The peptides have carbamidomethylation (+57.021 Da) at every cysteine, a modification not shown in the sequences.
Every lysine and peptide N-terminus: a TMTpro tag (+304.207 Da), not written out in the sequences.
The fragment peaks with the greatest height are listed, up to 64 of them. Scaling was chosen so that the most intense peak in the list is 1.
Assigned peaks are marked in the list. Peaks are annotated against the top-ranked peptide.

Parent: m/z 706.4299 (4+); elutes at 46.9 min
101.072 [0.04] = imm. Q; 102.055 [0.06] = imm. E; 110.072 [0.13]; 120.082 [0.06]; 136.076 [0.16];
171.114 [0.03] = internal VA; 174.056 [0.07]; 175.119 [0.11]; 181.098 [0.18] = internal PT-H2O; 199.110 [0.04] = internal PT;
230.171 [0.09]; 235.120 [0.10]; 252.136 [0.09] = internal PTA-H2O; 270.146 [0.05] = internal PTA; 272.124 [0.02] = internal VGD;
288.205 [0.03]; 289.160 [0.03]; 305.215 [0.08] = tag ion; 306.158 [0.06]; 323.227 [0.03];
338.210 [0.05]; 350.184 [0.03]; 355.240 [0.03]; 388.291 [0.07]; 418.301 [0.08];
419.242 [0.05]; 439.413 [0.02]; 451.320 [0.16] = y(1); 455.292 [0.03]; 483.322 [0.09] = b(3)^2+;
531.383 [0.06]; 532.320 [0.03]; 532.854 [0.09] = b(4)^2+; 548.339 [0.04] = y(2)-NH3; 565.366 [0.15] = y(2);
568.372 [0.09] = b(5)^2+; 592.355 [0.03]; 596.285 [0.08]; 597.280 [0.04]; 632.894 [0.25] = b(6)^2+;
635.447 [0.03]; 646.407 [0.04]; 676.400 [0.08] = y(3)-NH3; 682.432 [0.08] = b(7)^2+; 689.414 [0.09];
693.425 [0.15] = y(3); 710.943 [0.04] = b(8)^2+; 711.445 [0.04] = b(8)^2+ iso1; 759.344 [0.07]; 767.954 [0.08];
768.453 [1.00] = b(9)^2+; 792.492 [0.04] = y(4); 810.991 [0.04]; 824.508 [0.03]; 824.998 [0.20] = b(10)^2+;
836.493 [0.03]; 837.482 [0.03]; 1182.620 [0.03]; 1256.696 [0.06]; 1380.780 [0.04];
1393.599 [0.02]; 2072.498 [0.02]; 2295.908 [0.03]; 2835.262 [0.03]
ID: EKVVAEVGDIPTALVQNK (prob. 99%)
Modified residues: only the fixed ones; Calculated mass: 2821.6735 Da; Intensity explained: 60%; Cleavages seen: 12 of 17; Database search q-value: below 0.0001; Taxon: Mus musculus; Measured neutral mass: 2821.690 Da; Residues the ladder does not order: E1-V3, P11-L14

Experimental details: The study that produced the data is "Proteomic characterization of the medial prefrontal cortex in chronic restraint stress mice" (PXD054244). This sample is of Mus musculus origin. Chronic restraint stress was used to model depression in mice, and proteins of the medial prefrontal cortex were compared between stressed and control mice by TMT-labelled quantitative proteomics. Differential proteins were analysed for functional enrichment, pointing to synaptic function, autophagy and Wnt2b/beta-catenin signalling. The sample: material: medial prefrontal cortex. The digest was prepared with trypsin. For these measurements the instrument was Orbitrap Fusion Lumos.